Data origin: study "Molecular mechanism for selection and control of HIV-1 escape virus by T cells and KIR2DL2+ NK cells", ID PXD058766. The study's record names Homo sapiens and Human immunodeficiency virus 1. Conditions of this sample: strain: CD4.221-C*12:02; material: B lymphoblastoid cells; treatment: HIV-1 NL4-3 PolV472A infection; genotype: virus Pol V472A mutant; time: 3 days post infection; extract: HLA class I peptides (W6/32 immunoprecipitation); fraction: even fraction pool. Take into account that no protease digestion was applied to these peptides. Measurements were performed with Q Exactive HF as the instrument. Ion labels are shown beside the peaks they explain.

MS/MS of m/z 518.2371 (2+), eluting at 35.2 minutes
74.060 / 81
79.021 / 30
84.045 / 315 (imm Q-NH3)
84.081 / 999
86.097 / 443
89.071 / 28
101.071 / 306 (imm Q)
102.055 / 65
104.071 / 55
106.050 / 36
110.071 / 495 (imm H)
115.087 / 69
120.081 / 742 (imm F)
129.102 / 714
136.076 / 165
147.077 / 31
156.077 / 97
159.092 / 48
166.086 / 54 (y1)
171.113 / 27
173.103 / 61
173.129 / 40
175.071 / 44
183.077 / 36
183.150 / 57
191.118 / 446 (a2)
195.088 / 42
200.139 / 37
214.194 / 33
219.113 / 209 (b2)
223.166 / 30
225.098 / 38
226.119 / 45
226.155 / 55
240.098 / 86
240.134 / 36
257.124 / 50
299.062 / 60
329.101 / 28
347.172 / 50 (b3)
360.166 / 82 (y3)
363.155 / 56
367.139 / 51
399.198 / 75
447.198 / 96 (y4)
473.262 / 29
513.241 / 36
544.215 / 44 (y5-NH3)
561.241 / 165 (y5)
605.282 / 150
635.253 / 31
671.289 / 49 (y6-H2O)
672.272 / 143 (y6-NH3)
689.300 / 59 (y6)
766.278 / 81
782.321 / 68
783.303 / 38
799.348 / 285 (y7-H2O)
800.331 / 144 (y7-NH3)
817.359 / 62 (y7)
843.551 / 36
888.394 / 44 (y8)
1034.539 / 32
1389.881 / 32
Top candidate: FAQQNSGHF
Certainty: very strong, 99%
Error: +2.6 ppm
Explained intensity: 46%
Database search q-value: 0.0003
Observed mass: 1034.460 Da
Residues the ladder does not order: G7-H8